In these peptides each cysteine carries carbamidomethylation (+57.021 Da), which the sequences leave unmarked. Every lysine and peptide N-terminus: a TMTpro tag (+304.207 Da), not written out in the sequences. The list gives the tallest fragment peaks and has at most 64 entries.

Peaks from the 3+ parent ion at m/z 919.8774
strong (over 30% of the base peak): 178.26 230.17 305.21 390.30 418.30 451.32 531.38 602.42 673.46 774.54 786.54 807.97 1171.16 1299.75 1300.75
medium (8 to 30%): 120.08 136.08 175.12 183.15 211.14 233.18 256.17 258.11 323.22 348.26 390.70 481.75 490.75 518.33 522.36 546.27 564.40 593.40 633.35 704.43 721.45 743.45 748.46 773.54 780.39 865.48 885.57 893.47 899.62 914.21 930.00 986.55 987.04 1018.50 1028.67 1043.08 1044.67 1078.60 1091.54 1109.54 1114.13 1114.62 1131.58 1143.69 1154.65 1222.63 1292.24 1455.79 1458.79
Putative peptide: LLAALLEDEGGNGRPLLQAAK
Estimated probability: 99%
PTMs: only the fixed ones
Molecular formula: C110[13C]14H211N29[15N]4O36
Share of listed intensity explained: 54%
Bonds covered: 14 of 20
Protein match: Talin-1 (Tln1, P26039)
Taxon: Mus musculus
Measured neutral mass: 2756.610 Da
Interpreted peaks:
183.15: int. PL-CO
211.14: int. PL
256.17: int. LAA
305.21: tag ion
390.30: a1
418.30: b1
451.32: y1
522.36: y2
531.38: b2
593.40: y3
602.42: b3
673.46: b4
704.43: y4-NH3
721.45: y4
743.45: y12^2
786.54: b5
807.97: y13^2
865.48: y14^2
899.62: b6
914.21: precursor-NH3^3
930.00: y15^2
986.55: y16^2
987.04: y16^2 iso1
1028.67: b7
1043.08: y17^2
1044.67: y7
1078.60: y18^2
1114.13: y19^2
1114.62: y19^2 iso1
1143.69: b8
Probably mixed in: NVDM[Oxidation]LSELVQEYDEPILK (3+), giving b2 518.33, y2 564.40, b3 633.35, y4 774.54, b4 780.39, b5 893.47, b7 1109.54, b8 1222.63

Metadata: The biological material was derived from Mus musculus. The sample: material: heart. Cleaved with trypsin. Fragmentation was carried out by HCD, with Orbitrap Fusion Lumos as the instrument.